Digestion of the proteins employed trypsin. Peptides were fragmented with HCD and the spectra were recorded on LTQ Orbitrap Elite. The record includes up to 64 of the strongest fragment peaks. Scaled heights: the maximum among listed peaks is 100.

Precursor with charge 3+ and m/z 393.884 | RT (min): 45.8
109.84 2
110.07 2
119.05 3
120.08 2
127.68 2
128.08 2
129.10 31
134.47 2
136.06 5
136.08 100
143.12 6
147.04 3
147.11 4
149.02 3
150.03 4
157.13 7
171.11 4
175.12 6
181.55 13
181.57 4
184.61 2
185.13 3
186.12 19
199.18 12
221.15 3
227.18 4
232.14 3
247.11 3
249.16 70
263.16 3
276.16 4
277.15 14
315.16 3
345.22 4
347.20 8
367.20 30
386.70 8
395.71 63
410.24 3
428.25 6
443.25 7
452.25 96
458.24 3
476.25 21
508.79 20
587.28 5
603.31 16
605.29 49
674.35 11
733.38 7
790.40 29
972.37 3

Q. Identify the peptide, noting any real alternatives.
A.
1. YLLGKEEATR (high)

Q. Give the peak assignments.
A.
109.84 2 ?
110.07 2 ?
119.05 3 ?
120.08 2 ?
127.68 2 ?
128.08 2 ?
129.10 31 ?
134.47 2 ?
136.06 5 ?
136.08 100 imm. Y
143.12 6 internal LG-CO
147.04 3 ?
147.11 4 ?
149.02 3 ?
150.03 4 ?
157.13 7 ?
171.11 4 internal LG
175.12 6 y1
181.55 13 ?
181.57 4 ?
184.61 2 ?
185.13 3 ?
186.12 19 internal GK
199.18 12 internal LL-CO
221.15 3 ?
227.18 4 internal LL
232.14 3 ?
247.11 3 ?
249.16 70 a2
263.16 3 ?
276.16 4 y2
277.15 14 b2
315.16 3 ?
345.22 4 ?
347.20 8 y3
367.20 30 y6(2+)
386.70 8 y7-H2O(2+)
395.71 63 y7(2+)
410.24 3 ?
428.25 6 internal LGKE
443.25 7 y8-H2O(2+)
452.25 96 y8(2+)
458.24 3 y4-H2O
476.25 21 y4
508.79 20 y9(2+)
587.28 5 y5-H2O
603.31 16 ?
605.29 49 y5
674.35 11 ?
733.38 7 y6
790.40 29 y7
972.37 3 ?

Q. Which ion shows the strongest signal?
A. The signal at m/z 136.08 is annotated imm. Y: the immonium ion of tyrosine.

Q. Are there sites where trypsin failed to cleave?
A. No cut occurred after K5, so the count is 1.

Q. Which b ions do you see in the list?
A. b2.

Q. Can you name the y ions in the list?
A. y1, y2, y3, y4, y5, y6, y7, y8 and y9.